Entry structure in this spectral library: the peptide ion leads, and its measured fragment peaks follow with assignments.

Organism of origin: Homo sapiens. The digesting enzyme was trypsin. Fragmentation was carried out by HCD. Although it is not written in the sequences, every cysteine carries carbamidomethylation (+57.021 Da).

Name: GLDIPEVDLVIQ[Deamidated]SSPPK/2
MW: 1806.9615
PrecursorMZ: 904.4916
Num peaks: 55
129.103 6 y1-H2O
138.874 2
143.118 18 a2
147.114 2 y1
163.309 2
165.111 2
171.101 2
171.113 23 b2
175.119 3
183.113 2
197.129 3
199.109 6 internal-PE-CO
201.124 22 internal-LD-CO
205.096 3
214.154 2
226.118 3
227.103 17 internal-PE
229.118 3 internal-LD
231.166 2
242.150 4
243.135 3 internal-IQ[Deamidated]
244.166 5 y2
286.140 100 b3
313.185 3
326.171 14 internal-DIP
327.169 6
341.218 25 y3
349.428 3
371.229 15 a4
391.193 3
399.225 6 b4
441.198 15 internal-PEVD
504.361 3
515.283 6 y5
554.281 4 internal-PEVDL
562.977 3
609.216 4
644.333 5
653.352 5 internal-PEVDLV
705.382 20 y13++
705.881 21 y13++ isotope
738.367 4
757.404 16 y7
766.440 5
856.477 12 y8
899.419 5
969.562 5 y9
1012.500 4
1051.535 5
1070.537 4
1084.589 21 y10
1183.663 11 y11
1288.629 11
1409.754 87 y13
1660.783 5
Estimated confidence: firm